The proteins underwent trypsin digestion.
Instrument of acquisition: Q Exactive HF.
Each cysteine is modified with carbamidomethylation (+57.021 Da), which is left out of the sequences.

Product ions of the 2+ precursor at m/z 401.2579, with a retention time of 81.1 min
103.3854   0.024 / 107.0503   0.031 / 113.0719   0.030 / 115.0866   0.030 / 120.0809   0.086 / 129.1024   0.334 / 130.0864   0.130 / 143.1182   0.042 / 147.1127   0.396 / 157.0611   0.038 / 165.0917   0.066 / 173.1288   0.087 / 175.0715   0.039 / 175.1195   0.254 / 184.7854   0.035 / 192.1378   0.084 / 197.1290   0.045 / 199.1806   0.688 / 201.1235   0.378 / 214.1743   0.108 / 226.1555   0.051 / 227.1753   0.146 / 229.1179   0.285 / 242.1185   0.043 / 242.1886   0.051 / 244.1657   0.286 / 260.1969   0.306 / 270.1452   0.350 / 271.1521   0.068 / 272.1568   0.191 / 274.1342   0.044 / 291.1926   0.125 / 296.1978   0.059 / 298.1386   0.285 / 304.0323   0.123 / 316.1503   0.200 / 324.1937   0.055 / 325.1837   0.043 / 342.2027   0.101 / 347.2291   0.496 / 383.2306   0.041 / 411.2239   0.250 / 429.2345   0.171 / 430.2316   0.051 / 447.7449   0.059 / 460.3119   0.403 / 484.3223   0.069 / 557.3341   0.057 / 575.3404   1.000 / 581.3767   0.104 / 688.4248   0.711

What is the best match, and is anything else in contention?
IIDISLK
Certainty: 0.85
Other contenders: ILDISLK, 0.15
I/L variants: identical fragment masses.

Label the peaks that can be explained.
y1-H2O at 129.1024; y1-NH3 at 130.0864; y1 at 147.1127; IS-CO internal at 173.1288; a2 at 199.1806; IS internal at 201.1235; b2 at 227.1753; ID internal at 229.1179; y2-H2O at 242.1886; y2 at 260.1969; DIS-H2O internal at 298.1386; DIS internal at 316.1503; b3-H2O at 324.1937; b3 at 342.2027; y3 at 347.2291; IDIS internal at 429.2345; y4 at 460.3119; y5-H2O at 557.3341; y5 at 575.3404; y6 at 688.4248

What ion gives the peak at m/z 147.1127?
For m/z 147.1127, the assignment is y1: the last residue (K), charge 1+.

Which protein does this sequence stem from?
Co-chaperone-curved DNA binding protein (cbpA, A0AAI8MLQ7), residues 216 to 222; the same sequence is also encoded elsewhere (other genes: 1).